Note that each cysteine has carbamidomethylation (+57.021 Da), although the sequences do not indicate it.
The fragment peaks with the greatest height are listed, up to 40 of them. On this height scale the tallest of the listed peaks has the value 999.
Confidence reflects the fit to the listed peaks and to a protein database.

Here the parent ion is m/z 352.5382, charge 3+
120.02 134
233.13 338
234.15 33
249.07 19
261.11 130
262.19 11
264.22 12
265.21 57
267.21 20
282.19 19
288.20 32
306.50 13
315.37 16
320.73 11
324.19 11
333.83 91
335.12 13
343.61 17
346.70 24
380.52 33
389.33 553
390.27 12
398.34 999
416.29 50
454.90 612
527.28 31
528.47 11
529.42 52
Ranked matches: {"FLEHLQLR": 0.50, "FLEHIQLR": 0.50}
The sequence fits with Ile and with Leu.
Observed mass: 1054.593 Da
Identified fragments (best match): {"y6++": 398.34, "y7++": 454.90, "y6-H2O++": 389.33, "a2": 233.13, "imm F": 120.02, "b2": 261.11, "y5++": 333.83, "y4++": 265.21, "y4": 529.42, "y3": 416.29, "y2": 288.20, "b4": 527.28, "parent-H2O+++": 346.70, "b4 isotope": 528.47}

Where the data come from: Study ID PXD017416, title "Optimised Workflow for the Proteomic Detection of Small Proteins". Organism(s): Bacillus subtilis subsp. subtilis str. 168. Conditions of this sample: strain: 168 trp+; material: cells; extract: trypsin digest; method: LTQ Orbitrap Elite, CID. Digested with trypsin. Fragmentation mode: CID. The fragment scans are low resolution (about ±0.5 m/z).